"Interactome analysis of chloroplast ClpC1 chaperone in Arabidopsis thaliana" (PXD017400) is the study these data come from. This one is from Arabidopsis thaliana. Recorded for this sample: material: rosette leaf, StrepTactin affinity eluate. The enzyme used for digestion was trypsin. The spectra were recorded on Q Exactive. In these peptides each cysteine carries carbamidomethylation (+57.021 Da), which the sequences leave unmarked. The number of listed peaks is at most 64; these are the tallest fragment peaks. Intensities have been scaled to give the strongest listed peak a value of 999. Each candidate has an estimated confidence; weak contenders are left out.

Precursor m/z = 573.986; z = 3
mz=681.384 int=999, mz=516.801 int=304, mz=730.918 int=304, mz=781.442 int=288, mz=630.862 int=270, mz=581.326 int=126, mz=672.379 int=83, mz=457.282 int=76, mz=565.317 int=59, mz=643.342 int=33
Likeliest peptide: GTTVTVEPEKLSFRR
Estimated probability: 0.99
PTMs: none | Elemental formula: C75H126N22O24 | Share of listed intensity explained: 93% | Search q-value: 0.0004 | Order not shown by the fragments: G1-T2, P8-R15
Peak labels:
mz=681.384 int=999 (y11^2+), mz=516.801 int=304 (y8^2+), mz=730.918 int=304 (y12^2+), mz=781.442 int=288 (y13^2+), mz=630.862 int=270 (y10^2+), mz=581.326 int=126 (y9^2+), mz=672.379 int=83 (y11-H2O^2+), mz=457.282 int=76 (?), mz=565.317 int=59 (?), mz=643.342 int=33 (?)